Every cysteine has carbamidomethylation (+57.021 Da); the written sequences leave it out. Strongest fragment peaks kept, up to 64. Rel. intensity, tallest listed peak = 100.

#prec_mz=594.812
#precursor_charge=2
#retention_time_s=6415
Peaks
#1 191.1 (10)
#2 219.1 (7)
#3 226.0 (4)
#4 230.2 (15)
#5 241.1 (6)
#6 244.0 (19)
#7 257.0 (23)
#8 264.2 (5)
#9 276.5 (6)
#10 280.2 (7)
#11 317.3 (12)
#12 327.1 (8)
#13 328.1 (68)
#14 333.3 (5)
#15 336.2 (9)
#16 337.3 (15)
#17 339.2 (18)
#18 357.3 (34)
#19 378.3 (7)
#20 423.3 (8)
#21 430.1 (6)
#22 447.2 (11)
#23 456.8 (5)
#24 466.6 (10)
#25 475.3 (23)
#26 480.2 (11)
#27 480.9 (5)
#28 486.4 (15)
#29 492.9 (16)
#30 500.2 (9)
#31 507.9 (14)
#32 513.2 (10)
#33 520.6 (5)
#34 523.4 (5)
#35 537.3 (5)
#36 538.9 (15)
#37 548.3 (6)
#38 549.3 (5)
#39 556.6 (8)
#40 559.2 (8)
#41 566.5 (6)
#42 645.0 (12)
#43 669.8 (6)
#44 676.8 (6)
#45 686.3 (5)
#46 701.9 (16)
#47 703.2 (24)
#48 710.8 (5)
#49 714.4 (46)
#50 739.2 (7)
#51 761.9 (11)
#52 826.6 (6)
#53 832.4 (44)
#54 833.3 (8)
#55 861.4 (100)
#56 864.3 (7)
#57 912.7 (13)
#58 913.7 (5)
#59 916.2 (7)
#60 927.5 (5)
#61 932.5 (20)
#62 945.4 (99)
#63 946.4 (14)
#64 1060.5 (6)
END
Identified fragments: 244.0 y2; 257.0 b2; 328.1 b3; 339.2 y3-H2O; 357.3 y3; 447.2 a4; 475.3 b4; 486.4 y4; 686.3 b6-NH3; 703.2 b6; 714.4 y6; 832.4 b7; 833.3 b7 isotope; 861.4 y7; 927.5 b8-H2O; 932.5 y8; 945.4 b8; 946.4 b8 isotope
Top hit: [+27.9949]-EVAFDLEIPK
Confidence: probable
Lower-ranked matches: n/a
Modifications: formylation on the N-terminus | Chemical formula: C55H85N11O18 | Theoretical neutral mass: 1187.6074 Da | Bonds covered: 6 of 9 | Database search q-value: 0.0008 | Organism: Homo sapiens | Measured neutral mass: 1187.609 Da | Order not shown by the fragments: E1-V2, D5-L6, P9-K10

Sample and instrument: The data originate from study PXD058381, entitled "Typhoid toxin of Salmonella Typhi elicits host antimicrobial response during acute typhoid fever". The sample material stems from Homo sapiens. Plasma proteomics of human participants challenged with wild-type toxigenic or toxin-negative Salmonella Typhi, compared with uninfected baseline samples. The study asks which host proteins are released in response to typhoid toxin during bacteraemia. Sample conditions: material: blood plasma, immunodepleted of 14 abundant proteins. The proteins had been digested by trypsin. The instrument in this experiment was LTQ Orbitrap Elite; ions were fragmented by CID. Fragment m/z values are accurate only to about 0.5.